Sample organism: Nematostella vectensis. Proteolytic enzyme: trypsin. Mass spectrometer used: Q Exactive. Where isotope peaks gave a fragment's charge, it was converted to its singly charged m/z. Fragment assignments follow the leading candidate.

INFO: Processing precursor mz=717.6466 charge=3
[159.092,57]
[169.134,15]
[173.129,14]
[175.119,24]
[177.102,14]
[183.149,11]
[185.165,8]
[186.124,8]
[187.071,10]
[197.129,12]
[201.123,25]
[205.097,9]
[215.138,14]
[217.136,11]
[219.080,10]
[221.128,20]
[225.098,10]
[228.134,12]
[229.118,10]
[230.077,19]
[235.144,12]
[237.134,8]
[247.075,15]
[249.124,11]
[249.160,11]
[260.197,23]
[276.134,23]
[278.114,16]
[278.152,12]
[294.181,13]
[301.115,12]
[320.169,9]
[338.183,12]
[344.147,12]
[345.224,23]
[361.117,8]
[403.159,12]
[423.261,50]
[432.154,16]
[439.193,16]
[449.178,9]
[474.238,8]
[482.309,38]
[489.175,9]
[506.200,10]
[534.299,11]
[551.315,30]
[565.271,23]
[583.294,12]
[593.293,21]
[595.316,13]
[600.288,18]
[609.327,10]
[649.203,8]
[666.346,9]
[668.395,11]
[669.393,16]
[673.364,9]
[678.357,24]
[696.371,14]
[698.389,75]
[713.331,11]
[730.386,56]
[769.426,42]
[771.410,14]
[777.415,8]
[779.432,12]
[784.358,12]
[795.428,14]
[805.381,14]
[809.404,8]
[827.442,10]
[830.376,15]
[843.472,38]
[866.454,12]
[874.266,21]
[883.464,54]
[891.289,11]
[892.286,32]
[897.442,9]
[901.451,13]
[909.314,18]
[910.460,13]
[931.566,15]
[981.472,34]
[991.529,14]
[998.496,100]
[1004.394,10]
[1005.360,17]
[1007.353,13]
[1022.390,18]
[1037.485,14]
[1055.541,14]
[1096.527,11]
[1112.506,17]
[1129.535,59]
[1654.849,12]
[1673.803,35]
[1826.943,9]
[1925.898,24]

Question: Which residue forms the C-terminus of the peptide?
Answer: Lysine (K).

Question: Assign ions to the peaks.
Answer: {"internal GGL": 228.134, "y2": 260.197, "internal DNA": 301.115, "internal MDN": 361.117, "y3": 423.261, "b4-NH3": 432.154, "b4": 449.178, "b5-NH3": 489.175, "b5": 506.200, "y4": 551.315, "y9++": 565.271, "b6-NH3": 649.203, "y5": 698.389, "y6": 769.426, "y7": 883.464, "b9-NH3": 892.286, "b9": 909.314, "y8-NH3": 981.472, "y8": 998.496, "b10-H2O": 1004.394, "y9-NH3": 1112.506, "y9": 1129.535}

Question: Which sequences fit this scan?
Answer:
1. YGNNGC(cam)EGGLMDNAFQYIK (prob. 99%)

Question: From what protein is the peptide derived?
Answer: Cathepsin L (NEMVEDRAFT_v1g181181, A7RRL9), residues 174 to 192.

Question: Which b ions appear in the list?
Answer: b4, b5 and b9.